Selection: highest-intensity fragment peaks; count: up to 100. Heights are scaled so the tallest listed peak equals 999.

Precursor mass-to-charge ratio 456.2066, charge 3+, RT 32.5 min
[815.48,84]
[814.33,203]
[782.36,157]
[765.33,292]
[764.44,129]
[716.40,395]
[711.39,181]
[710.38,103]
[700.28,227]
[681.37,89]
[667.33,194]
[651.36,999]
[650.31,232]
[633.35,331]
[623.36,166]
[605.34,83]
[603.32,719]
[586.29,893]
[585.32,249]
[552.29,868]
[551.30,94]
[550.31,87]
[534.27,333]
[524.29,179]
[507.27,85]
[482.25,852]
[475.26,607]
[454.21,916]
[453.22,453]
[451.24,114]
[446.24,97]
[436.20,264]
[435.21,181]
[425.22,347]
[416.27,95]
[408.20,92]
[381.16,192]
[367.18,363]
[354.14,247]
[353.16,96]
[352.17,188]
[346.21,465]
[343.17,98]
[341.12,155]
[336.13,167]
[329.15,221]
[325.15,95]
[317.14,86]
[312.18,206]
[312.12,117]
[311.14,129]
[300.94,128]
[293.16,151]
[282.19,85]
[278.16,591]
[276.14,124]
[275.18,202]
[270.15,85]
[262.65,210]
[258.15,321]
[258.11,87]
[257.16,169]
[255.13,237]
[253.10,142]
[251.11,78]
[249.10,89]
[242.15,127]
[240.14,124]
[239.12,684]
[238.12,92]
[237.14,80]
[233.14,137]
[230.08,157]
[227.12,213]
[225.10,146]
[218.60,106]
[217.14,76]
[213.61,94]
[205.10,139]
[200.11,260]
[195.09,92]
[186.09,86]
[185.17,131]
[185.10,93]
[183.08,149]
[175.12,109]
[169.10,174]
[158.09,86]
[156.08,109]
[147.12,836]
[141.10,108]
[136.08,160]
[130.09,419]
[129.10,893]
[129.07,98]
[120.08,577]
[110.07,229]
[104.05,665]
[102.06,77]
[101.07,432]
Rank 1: THQSMDNAGFMK, 99%
Explained intensity: 38%
Ions assigned: immonium Q at 101.07, immonium M at 104.05, immonium H at 110.07, immonium F at 120.08, y1-H2O at 129.10, y1-NH3 at 130.09, y1 at 147.12, b4-H2O++ at 218.60, b2 at 239.12, internal AGF at 276.14, y2 at 278.16, internal HQS at 353.16, b3 at 367.18, y3 at 425.22, b4-H2O at 436.20, b4 at 454.21, y4 at 482.25, y6-NH3 at 650.31, y6 at 667.33, b6 at 700.28, y7 at 782.36, b7 at 814.33

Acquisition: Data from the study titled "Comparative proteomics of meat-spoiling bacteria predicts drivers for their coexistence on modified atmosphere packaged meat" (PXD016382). The sample: material: bacterial cells; medium: meat simulation medium; time: exponential growth phase. The sample was digested using trypsin. Setup: Q Exactive HF-X, HCD.